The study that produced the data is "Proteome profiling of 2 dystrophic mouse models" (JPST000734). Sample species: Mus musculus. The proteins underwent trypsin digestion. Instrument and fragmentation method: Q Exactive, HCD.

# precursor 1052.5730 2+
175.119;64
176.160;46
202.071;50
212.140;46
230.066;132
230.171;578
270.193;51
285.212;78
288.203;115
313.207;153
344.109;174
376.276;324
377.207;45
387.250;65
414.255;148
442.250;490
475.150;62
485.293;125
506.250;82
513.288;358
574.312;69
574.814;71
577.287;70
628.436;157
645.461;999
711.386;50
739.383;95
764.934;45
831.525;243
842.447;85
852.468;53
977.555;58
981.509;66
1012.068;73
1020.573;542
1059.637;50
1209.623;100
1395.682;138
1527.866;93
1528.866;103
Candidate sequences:
- (+229.16)-M(+15.99)EAPEIELDADLRK(+229.16) - near certain, 99%
Mods: a TMT 6/10/11-plex tag on the N-terminus, oxidation on M1 and a TMT 6/10/11-plex tag on K14
Chemical formula: C85[13C]8H156N20[15N]2O30S
Theoretical neutral mass: 2103.1288 Da
Precursor mass error: +1.3 ppm
Bond coverage: 7 of 13
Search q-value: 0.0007
Protein match: Titin (Ttn, A2ASS6)
Organism: Mus musculus
Annotation: 376.276 = y1, 645.461 = y3, 831.525 = y5, 1059.637 = y7, 1527.866 = y11, 377.207 = b1, 506.250 = b2, 577.287 = b3, 628.436 = y3-NH3, 442.250 = b2-CH4SO, 513.288 = b3-CH4SO, 739.383 = b5-CH4SO, 852.468 = b6-CH4SO, 981.509 = b7-CH4SO, 1209.623 = b9-CH4SO, 1395.682 = b11-CH4SO, 1020.573 = parent-CH4SO²⁺, 230.171 = intact tag, 1528.866 = y11 isotope